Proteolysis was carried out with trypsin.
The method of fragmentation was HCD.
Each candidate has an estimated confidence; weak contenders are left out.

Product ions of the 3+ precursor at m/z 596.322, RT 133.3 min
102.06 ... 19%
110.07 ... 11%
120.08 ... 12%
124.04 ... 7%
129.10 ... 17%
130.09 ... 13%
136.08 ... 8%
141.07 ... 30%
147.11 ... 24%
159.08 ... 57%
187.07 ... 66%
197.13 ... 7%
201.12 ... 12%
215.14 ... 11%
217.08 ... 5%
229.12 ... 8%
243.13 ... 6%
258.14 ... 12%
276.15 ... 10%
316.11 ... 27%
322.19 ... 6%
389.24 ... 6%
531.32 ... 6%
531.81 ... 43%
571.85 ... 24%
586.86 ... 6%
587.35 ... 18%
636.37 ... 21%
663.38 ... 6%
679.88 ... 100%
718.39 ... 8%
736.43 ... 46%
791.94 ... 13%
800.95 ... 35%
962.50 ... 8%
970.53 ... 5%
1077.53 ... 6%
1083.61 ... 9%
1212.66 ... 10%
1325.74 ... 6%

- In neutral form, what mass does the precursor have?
  Taking the proton mass 1.00728 off the m/z and then multiplying by 3 gives 1785.944 Da.

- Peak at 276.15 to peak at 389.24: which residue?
  Gap 113.09: leucine or isoleucine (L/I), residue mass 113.08.

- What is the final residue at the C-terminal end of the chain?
  Lysine, K.

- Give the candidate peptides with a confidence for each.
  #1 GEELSEANVRLSLLEK (confidence 0.99)

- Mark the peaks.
  679.88: y12^2
187.07: b2
159.08: a2
736.43: y13^2
800.95: y14^2
316.11: b3
571.85: y10^2
147.11: y1
636.37: y11^2
102.06: imm E
129.10: y1-18
791.94: y14-18^2
130.09: y1-17
258.14: y2-18
201.12: internal LS
215.14: internal EL-28
276.15: y2
389.24: y3
243.13: internal EL
217.08: internal SE

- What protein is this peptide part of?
  Dynactin subunit 1 (DCTN1, Q14203), residues 963 to 978.